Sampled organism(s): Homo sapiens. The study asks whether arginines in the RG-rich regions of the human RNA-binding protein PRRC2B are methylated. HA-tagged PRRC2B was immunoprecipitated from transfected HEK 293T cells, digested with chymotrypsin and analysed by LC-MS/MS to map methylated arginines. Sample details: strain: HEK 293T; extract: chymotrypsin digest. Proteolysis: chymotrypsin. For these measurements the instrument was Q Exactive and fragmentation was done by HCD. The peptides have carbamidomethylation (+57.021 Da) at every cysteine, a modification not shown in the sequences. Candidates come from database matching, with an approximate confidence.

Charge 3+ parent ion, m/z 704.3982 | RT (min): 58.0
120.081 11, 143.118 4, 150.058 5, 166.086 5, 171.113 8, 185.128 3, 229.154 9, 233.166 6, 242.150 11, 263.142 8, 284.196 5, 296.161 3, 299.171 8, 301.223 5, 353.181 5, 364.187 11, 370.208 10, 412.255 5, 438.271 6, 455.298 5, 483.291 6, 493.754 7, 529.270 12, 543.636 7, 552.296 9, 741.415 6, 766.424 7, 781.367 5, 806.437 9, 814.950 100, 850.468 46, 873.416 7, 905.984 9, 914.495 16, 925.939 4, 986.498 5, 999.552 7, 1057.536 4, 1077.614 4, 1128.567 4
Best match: LGLQAPPTRIGLINDMVRF
Estimated probability: 99%
Modifications: none
Elemental formula: C95H159N27O25S
Mass error: +0.3 ppm
Share of listed intensity explained: 71%
Backbone bonds with an ion: 9 of 18
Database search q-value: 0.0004
Taxon: Homo sapiens
Observed mass: 2110.173 Da
Order not shown by the fragments: P7-I13, N14-D15, M16-R18
Peak labels: y1 +F at 166.086, y4 +MVR at 552.296, y6 +ND at 781.367, y13(2+) at 766.424, y14(2+) +P at 814.950, y15(2+) +A at 850.468, y16(2+) +Q at 914.495, y18(2+) +GL at 999.552, b2 +LG at 171.113, b3 +L at 284.196, b4 +Q at 412.255, b5 +A at 483.291, y14-17(2+) at 806.437, y16-17(2+) at 905.984, a2 at 143.118, a5 at 455.298, int LQ at 242.150, int PPT at 296.161, int GLQ at 299.171, int GLQA at 370.208, imm. F at 120.081